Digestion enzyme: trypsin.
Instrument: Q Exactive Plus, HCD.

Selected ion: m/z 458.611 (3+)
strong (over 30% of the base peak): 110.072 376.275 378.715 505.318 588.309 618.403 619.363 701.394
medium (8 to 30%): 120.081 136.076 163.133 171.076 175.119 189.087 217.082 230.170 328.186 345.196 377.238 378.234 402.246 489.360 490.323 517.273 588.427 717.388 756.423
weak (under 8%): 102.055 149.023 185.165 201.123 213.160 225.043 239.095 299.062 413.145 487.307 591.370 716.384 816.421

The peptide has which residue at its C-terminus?
Lysine, symbol K.

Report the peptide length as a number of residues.
It has 7 residues.

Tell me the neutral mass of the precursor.
1372.811 Da, the result of (m/z minus 1.00728) times 3.

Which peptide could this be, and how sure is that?
[+229.1629]-FIEHLEK[+229.1629]
Est. probability: 0.99

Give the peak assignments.
376.275 -> y1; 505.318 -> y2; 618.403 -> y3; 378.234 -> y4++; 377.238 -> b1; 490.323 -> b2; 619.363 -> b3; 756.423 -> b4; 378.715 -> b4++; 487.307 -> y2-H2O; 591.370 -> a3; 102.055 -> imm E; 110.072 -> imm H; 120.081 -> imm F; 230.170 -> tag ion

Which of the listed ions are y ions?
y1, y2, y3 and y4.

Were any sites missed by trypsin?
None.